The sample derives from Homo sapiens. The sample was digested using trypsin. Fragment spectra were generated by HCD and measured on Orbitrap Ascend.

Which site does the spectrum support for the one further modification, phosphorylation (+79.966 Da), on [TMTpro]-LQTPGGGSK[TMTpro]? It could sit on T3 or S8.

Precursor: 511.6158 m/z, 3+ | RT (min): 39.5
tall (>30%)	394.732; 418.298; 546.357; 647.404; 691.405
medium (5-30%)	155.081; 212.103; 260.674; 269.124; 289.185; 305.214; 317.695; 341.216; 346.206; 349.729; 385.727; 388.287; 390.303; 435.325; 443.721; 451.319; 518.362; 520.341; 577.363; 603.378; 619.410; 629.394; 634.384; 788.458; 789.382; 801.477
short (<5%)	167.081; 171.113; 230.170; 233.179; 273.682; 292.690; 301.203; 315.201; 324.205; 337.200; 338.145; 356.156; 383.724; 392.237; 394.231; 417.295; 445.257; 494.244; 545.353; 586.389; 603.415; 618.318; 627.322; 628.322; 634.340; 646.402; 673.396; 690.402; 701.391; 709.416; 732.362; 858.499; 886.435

Site = S8; peptide = [TMTpro]-LQTPGGGS[Phospho]K[TMTpro]. Putting the modification on S8 matches y6^2 at 443.721, b3 at 647.404 and y5 at 789.382; putting it on T3 does not.

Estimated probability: 99%
Fragment ions: {"155.081": "internal PG", "212.103": "internal PGG", "260.674": "y2-98^2", "269.124": "internal PGGG", "289.185": "y3-98^2", "305.214": "cleaved tag", "317.695": "y4-98^2", "346.206": "y5-98^2", "390.303": "a1", "394.732": "y6-98^2", "418.298": "b1", "443.721": "y6^2", "445.257": "y7-98^2", "451.319": "y1", "494.244": "y7^2", "518.362": "a2", "520.341": "y2-98", "546.357": "b2", "577.363": "y3-98", "618.318": "y2", "619.410": "a3", "629.394": "b3-18", "634.384": "y4-98", "647.404": "b3", "691.405": "y5-98", "732.362": "y4", "788.458": "y6-98", "789.382": "y5", "801.477": "b5", "858.499": "b6", "886.435": "y6"}